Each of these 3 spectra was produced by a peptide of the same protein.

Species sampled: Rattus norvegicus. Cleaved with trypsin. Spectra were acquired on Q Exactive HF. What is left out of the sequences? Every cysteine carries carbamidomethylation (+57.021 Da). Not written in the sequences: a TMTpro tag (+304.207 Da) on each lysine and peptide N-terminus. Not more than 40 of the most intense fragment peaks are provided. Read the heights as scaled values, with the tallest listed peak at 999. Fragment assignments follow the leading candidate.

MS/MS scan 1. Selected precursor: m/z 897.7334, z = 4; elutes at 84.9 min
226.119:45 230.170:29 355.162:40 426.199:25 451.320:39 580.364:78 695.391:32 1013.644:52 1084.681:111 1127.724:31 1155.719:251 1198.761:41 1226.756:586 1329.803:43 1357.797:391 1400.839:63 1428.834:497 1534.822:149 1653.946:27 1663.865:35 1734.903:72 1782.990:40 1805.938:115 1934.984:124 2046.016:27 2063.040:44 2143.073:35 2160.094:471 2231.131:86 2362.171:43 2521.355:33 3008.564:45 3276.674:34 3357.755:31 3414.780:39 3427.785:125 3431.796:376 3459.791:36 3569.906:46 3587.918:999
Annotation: int PQ (226.12); int PQE (355.16); int APQE (426.20); y1 (451.32); y2 (580.36); y3 (695.39); b7 (1013.64); b8 (1084.68); a9 (1127.72); b9 (1155.72); a10 (1198.76); b10 (1226.76); a11 (1329.80); b11 (1357.80); a12 (1400.84); b12 (1428.83); y10 (1534.82); b14 (1653.95); y11 (1663.87); y12 (1734.90); b15 (1782.99); y13 (1805.94); y14 (1934.98); y15-NH3 (2046.02); y15 (2063.04); y16-NH3 (2143.07); y16 (2160.09); y17 (2231.13); y18 (2362.17); b22 (2521.36); b26 (3008.56); parent (3587.92)
Ranking:
  VRPGSVLAAAMAPQEAAEPVRDVSWDEK, 99%

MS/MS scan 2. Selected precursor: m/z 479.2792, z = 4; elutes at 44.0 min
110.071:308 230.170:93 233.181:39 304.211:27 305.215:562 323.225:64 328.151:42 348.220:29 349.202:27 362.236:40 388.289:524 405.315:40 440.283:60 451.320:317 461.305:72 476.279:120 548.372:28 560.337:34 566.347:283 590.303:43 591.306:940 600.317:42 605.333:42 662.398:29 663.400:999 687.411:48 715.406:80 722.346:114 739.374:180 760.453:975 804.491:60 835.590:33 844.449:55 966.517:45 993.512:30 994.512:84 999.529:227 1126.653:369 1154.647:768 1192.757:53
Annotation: whole tag (305.22); b1 (362.24); y1 (451.32); b2 (476.28); y2 (566.35); b3 (591.31); y6++ (662.40); y3 (663.40); b4 (722.35); y4 (760.45); a5 (1126.65); b5 (1154.65); y5 (1192.76)
Ranking:
  GNDMKPPDK, 99%

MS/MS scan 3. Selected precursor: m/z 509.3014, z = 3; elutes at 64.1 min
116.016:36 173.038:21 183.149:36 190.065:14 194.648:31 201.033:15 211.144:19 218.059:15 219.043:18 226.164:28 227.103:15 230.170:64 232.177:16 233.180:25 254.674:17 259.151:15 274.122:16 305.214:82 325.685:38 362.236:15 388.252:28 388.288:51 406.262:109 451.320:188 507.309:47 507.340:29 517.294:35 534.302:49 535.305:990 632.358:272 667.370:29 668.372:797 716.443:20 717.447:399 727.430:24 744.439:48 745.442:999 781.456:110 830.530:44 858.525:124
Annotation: int PL-CO (183.15); int CG-CO (190.07); int PL (211.14); int CG (218.06); y1++ (226.16); int EP (227.10); y2++ (254.67); int IC (274.12); whole tag (305.21); b1 (406.26); y1 (451.32); a2 (507.31); b2-H2O (517.29); b2 (535.31); b3 (632.36); y3 (668.37); a4 (717.45); b4-H2O (727.43); b4 (745.44); y4 (781.46); a5 (830.53); b5 (858.53)
Ranking:
  TEPLICGK, 99%

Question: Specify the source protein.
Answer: G protein-regulated inducer of neurite outgrowth 1 (Gprin1, A0A8I6AJM0).

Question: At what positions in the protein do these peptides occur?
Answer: TEPLICGK (132-139), GNDMKPPDK (224-232), VRPGSVLAAAMAPQEAAEPVRDVSWDEK (797-824).

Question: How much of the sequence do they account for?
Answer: Sequence coverage: 45/914 residues, 5%.